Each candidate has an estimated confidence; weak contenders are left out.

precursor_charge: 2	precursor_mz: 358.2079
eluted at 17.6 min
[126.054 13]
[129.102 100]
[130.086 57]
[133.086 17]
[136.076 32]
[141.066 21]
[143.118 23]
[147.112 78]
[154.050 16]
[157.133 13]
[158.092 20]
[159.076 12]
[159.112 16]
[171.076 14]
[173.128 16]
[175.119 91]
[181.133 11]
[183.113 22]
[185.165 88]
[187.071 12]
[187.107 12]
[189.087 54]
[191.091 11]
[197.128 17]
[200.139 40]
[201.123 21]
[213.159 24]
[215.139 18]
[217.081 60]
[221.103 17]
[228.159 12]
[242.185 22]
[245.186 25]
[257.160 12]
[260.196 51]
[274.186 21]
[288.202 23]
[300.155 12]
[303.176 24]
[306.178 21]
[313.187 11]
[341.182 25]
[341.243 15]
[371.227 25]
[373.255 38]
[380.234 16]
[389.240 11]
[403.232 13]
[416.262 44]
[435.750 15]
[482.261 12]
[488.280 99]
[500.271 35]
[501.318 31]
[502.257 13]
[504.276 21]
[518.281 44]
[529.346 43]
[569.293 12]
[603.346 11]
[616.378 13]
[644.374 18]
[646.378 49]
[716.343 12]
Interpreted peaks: 157.13 -> a2, 158.09 -> y1-NH3, 175.12 -> y1, 257.16 -> y2-NH3, 274.19 -> y2, 313.19 -> b4, 403.23 -> y3, 644.37 -> y6
Possible peptides:
1) ALGAEVR, 80%

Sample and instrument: This sample is of Homo sapiens origin. Experimental condition: strain: Flp-In 293 T-REx; material: cells; genotype: BirA*-GR3KR SUMOylation-deficient glucocorticoid receptor (K277,293,703R), tetracycline-inducible; treatment: vehicle (ethanol); time: 6 h; extract: Strep-Tactin biotin pull-down. Enzymatic digestion was performed using trypsin. The fragmentation method was HCD, and the measurements were made on LTQ Orbitrap Elite.